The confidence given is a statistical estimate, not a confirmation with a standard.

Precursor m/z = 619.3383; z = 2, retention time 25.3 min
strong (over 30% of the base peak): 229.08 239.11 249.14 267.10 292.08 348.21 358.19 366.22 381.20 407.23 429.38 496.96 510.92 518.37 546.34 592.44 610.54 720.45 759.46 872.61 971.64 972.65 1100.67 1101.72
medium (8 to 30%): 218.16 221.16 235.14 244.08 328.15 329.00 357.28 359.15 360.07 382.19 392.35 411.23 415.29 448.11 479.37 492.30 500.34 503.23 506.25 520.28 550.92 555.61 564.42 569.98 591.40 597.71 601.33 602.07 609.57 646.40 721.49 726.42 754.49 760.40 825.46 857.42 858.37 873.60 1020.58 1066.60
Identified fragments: 218.16 [y2] | 239.11 [a2] | 249.14 [b2-H2O] | 267.10 [b2] | 348.21 [b3-H2O] | 366.22 [b3] | 381.20 [y3] | 382.19 [y3 13C] | 429.38 [b7(2+)] | 479.37 [b4] | 500.34 [y4-H2O] | 510.92 [b8(2+)] | 518.37 [y4] | 546.34 [b9(2+)] | 550.92 [y9(2+)] | 564.42 [a5] | 592.44 [b5] | 610.54 [p-H2O(2+)] | 646.40 [y5] | 720.45 [b6] | 721.49 [b6 13C] | 759.46 [y6] | 760.40 [y6 13C] | 857.42 [b7] | 858.37 [b7 13C] | 872.61 [y7] | 873.60 [y7 13C] | 971.64 [y8] | 972.65 [y8 13C] | 1020.58 [b8] | 1100.67 [y9] | 1101.72 [y9 13C]
Interpretation: HEVLLQHYAK (prob. 0.99)
Formula: C57H88N16O15 | Calculated mass: 1236.6615 Da | Mass error: +0.4 ppm | Matched intensity: 63% | Bonds covered: 9 of 9

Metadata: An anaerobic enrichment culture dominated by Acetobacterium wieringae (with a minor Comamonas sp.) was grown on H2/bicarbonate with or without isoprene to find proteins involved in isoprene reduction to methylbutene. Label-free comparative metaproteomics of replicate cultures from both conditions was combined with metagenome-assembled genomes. Conditions of this sample: organism: enrichment culture (Acetobacterium wieringae and Comamonas sp.); material: cells; medium: H2/bicarbonate minimal medium; treatment: no isoprene; time: 10 days. Digested with trypsin. The fragmentation method was HCD, and the measurements were made on Orbitrap Fusion Lumos. The fragment scans are low resolution (about ±0.5 m/z).